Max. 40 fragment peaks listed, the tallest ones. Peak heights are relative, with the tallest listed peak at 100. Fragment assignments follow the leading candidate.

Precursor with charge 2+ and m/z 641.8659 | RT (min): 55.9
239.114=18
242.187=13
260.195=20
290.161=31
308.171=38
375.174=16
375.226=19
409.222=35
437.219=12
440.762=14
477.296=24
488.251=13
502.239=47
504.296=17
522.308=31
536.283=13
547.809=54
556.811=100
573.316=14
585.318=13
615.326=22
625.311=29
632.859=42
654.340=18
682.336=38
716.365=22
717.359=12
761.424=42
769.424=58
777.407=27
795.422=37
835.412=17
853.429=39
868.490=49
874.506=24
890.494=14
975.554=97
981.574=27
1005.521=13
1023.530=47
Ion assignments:
  260.195 y_2 +IK
  375.226 y_3 +D
  761.424 y_6 +C[Carbamidomethyl]LL
  874.506 y_7 +L
  975.554 y_8 +T
  556.811 y_9²⁺ +H
  308.171 b_3 +GLH
  409.222 b_4 +T
  522.308 b_5 +L
  682.336 b_6 +C[Carbamidomethyl]
  795.422 b_7 +L
  1023.530 b_9 +LD
  242.187 y_2-H2O
  547.809 y_9-H2O²⁺
  290.161 b_3-H2O
  504.296 b_5-H2O
  777.407 b_7-H2O
  890.494 b_8-H2O
  1005.521 b_9-H2O
  654.340 a_6
  632.859 precursor-H2O²⁺
  239.114 HT internal
  488.251 TLC[Carbamidomethyl]L internal
Candidates: {"GLHTLC[Carbamidomethyl]LLDIK": "99%"}
Formula: C57H99N15O16S; Calculated monoisotopic mass: 1281.7115 Da; Matched intensity: 65%; Cleavages seen: 8 of 10; Measured neutral mass: 1281.717 Da

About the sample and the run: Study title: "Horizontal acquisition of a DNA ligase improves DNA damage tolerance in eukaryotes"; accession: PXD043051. Organism: Adineta vaga. Conditions of this sample: material: whole animal soluble protein extract. Enzyme: trypsin. The spectra were recorded on timsTOF Pro.